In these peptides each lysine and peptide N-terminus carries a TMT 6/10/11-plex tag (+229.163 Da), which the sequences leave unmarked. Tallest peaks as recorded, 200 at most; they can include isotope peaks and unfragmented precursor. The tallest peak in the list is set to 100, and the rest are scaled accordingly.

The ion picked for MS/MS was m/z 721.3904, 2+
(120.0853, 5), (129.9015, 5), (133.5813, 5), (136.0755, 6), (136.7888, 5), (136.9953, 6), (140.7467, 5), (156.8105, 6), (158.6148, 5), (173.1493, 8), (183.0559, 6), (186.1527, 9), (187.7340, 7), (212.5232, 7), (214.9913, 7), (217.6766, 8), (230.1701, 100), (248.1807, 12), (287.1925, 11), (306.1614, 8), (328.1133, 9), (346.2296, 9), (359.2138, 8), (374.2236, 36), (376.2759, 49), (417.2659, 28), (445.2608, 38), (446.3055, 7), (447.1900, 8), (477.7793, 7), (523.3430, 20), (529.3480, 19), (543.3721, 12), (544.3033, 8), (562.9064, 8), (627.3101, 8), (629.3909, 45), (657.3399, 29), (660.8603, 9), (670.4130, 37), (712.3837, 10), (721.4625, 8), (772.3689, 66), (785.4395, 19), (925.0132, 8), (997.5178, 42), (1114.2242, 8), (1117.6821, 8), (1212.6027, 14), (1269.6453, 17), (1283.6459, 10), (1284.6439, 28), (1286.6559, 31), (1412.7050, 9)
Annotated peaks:
376.2759,y1 +K
523.3430,y2 +F
670.4130,y3 +F
785.4395,y4 +D
997.5178,y6 +PD
287.1925,b1 +G
374.2236,b2 +S
445.2608,b3 +A
657.3399,b5 +PD
772.3689,b6 +D
346.2296,a2
417.2659,a3
712.3837,precursor-18^2+
328.1133,int. PDD
230.1701,cleaved tag
Candidate: GSAPDDFFK
ID confidence: 99%
Elemental formula: C61[13C]8H102N12[15N]2O19
Precursor mass error: +0.5 ppm
Backbone bonds with an ion: 7 of 8
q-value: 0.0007

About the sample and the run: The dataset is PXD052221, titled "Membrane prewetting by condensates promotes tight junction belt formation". The specimen is from Canis lupus familiaris. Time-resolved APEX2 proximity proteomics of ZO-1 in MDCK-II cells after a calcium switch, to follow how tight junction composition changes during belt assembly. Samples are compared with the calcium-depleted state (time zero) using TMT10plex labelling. Recorded for this sample: strain: MDCK-II. Enzyme used for proteolysis: trypsin. The instrument was Orbitrap Fusion Lumos.